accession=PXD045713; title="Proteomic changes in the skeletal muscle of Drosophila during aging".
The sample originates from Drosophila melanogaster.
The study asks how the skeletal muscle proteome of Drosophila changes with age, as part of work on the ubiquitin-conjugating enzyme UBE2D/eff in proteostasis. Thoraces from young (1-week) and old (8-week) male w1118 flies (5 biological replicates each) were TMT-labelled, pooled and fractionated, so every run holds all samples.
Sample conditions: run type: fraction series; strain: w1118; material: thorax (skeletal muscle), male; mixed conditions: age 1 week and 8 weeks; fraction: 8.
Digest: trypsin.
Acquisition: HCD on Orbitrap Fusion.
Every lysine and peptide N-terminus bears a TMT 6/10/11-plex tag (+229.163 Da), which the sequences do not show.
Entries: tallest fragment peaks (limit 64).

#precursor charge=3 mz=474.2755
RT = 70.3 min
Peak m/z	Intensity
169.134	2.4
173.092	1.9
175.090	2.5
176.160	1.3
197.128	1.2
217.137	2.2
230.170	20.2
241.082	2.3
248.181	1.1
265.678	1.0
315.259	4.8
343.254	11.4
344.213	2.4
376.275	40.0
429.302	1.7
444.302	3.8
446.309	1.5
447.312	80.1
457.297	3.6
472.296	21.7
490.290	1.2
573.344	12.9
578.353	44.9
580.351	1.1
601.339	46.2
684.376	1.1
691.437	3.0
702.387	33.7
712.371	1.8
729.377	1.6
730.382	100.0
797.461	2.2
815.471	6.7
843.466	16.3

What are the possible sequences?
LEEEIMAK - confident

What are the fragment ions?
y1 = 376.275; y2 = 447.312; y3 = 578.353; y4 = 691.437; b1 = 343.254; b2 = 472.296; b3 = 601.339; b4 = 730.382; b5 = 843.466; y2-H2O = 429.302; b4-H2O = 712.371; a1 = 315.259; a2 = 444.302; a3 = 573.344; a4 = 702.387; a5 = 815.471; tag ion = 230.170

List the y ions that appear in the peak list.
y1, y2, y3 and y4.

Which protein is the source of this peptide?
Moesin/ezrin/radixin homolog 1 (Moe, P46150), residues 411 to 418 (other genes whose proteins hold it: 1).

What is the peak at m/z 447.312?
m/z 447.312 represents y2, namely the last 2 residues (AK), charge 1+.

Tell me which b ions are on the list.
b1, b2, b3, b4 and b5.